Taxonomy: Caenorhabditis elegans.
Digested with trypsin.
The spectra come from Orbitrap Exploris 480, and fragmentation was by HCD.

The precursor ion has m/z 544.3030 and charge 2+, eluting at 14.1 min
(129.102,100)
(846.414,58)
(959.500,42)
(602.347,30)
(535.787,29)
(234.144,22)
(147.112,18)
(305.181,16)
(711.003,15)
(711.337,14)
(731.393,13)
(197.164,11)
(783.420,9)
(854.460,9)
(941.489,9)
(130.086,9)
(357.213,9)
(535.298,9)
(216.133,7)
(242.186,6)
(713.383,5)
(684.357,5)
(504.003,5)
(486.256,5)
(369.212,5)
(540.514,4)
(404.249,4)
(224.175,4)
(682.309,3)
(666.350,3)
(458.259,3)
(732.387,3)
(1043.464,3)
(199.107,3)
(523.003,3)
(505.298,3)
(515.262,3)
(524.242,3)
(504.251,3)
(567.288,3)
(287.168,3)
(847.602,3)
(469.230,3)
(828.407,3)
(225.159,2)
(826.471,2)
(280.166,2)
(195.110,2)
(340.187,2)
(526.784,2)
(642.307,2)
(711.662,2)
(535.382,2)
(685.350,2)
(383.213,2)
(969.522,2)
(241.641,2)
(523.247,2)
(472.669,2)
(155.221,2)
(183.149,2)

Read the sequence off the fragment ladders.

Precursor record: m/z 544.3030 | charge 2+ | neutral mass 1086.591 Da.

Start at 19.018 (water plus a proton) and follow the y series from the C-terminus:
y1 147.112: +128.094 = K
y2 234.144: +87.032 = S
y3 305.181: +71.037 = A
y4 404.249: +99.068 = V
y5 505.298: +101.049 = T
y6 602.347: +97.049 = P
y7 731.393: +129.046 = E
y8 846.414: +115.021 = D
y9 959.500: +113.086 = L/I
Delta (MH+ - last y): 128.10 = K

b ladder from the N-terminus, baseline proton = 1.007:
b2 242.186: +241.179 = a gap (could be K + L/I, in either order)
b3 357.213: +115.027 = D
b4 486.256: +129.043 = E
b6 684.357: +198.101 = a gap (could be P + T, in either order)
b7 783.420: +99.063 = V
b8 854.460: +71.040 = A
b9 941.489: +87.029 = S
Interval from the last b ion to the full peptide (MH+ less H2O): 128.10 = K

The matching peptide is KLDEPTVASK; 1086.592 Da is its calculated mass. Caveat: nothing in these steps tells L from I.

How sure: 99%
Assignments: 129.102 -> y1-H2O; 130.086 -> y1-NH3; 147.112 -> y1; 199.107 -> internal PT; 216.133 -> y2-H2O; 224.175 -> b2-H2O; 225.159 -> b2-NH3; 234.144 -> y2; 242.186 -> b2; 287.168 -> y3-H2O; 305.181 -> y3; 340.187 -> b3-NH3; 357.213 -> b3; 369.212 -> internal PTVA; 383.213 -> b7-H2O++; 404.249 -> y4; 458.259 -> a4; 469.230 -> b4-NH3; 486.256 -> b4; 505.298 -> y5; 535.298 -> precursor-H2O++; 535.787 -> precursor-NH3++; 602.347 -> y6; 666.350 -> b6-H2O; 684.357 -> b6; 713.383 -> y7-H2O; 731.393 -> y7; 783.420 -> b7; 828.407 -> y8-H2O; 846.414 -> y8; 854.460 -> b8; 941.489 -> b9; 959.500 -> y9